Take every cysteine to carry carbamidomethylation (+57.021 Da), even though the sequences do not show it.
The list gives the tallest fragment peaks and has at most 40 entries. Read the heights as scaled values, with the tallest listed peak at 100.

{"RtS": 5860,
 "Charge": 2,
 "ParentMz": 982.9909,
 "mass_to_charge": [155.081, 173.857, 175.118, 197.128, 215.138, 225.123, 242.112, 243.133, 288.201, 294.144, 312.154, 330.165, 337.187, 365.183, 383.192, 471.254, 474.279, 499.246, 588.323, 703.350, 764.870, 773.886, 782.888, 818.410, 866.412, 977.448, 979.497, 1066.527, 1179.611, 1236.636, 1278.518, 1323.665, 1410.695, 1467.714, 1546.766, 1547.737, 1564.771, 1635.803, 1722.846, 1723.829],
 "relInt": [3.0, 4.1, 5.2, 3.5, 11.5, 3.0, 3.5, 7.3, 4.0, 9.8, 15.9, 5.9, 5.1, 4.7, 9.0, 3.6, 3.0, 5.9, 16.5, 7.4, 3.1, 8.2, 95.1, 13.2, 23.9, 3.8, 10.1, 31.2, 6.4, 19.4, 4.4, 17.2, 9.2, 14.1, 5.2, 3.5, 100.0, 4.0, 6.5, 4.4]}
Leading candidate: EISAPGSSGLSIYDNWIR - almost certain
Modifications: none
Bond coverage: 16 of 17
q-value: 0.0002
From protein: Aminopeptidase NAALADL1 (Naaladl1, Q7M758)
Residues: 477-494
Measured neutral mass: 1963.967 Da
Ion assignments:
- 155.081: PG internal
- 175.118: y1
- 215.138: a2
- 225.123: b2-H2O
- 242.112: PGS internal
- 243.133: b2
- 288.201: y2
- 312.154: b3-H2O
- 330.165: b3
- 383.192: b4-H2O
- 474.279: y3
- 499.246: PGSSGL internal
- 588.323: y4
- 703.350: y5
- 773.886: y14-H2O^2
- 782.888: y14^2
- 818.410: y15^2
- 866.412: y6
- 979.497: y7
- 1066.527: y8
- 1179.611: y9
- 1236.636: y10
- 1323.665: y11
- 1410.695: y12
- 1467.714: y13
- 1546.766: y14-H2O
- 1547.737: y14-NH3
- 1564.771: y14
- 1635.803: y15
- 1722.846: y16

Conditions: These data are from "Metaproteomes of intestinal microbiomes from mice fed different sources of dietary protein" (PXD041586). Sample conditions: strain: C57BL/6J; material: feces; treatment: 20% casein protein diet. Digestion of the proteins employed trypsin. The fragmentation method was HCD, and the measurements were made on Q Exactive HF.